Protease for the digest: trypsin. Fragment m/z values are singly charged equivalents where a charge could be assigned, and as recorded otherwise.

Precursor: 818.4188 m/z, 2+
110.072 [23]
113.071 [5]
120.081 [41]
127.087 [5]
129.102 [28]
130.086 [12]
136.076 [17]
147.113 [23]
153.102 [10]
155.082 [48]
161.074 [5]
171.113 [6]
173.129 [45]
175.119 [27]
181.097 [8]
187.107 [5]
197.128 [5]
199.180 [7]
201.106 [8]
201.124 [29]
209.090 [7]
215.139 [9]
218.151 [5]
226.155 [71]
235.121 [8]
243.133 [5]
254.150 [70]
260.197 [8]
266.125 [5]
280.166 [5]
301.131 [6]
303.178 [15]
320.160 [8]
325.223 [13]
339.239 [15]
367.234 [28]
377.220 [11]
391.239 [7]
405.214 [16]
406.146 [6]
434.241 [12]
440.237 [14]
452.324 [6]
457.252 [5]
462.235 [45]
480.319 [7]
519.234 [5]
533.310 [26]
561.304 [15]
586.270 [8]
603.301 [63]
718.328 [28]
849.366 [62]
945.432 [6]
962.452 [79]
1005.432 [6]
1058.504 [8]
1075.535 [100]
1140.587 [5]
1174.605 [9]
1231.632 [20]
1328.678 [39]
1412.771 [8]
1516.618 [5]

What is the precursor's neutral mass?
With 1.00728 as the proton mass, (m/z − 1.00728) × 2 = 1634.823 Da.

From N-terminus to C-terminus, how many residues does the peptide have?
Residues: 14.

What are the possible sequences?
(pyro)-QPVPGVLLMDYHQR [0.99]

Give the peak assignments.
1075.54 y8, 962.45 y7, 254.15 internal VPG, 603.30 y4, 849.37 y6, 155.08 internal PG, 462.24 b5, 1328.68 y11, 718.33 y5, 367.23 internal PGVL, 175.12 y1, 533.31 a6, 110.07 imm(H), 1231.63 y10, 136.08 imm(Y), 405.21 b4, 561.30 b6, 303.18 y2, 440.24 y3, 434.24 a5, 377.22 a4, 1174.61 y9, 181.10 a2, 586.27 y4-NH3, 1058.50 y8-NH3, 480.32 internal PGVLL, 209.09 b2, 301.13 internal YH, 945.43 y7-NH3, 280.17 a3, 197.13 internal PV, 266.13 internal HQ, 127.09 internal PG-CO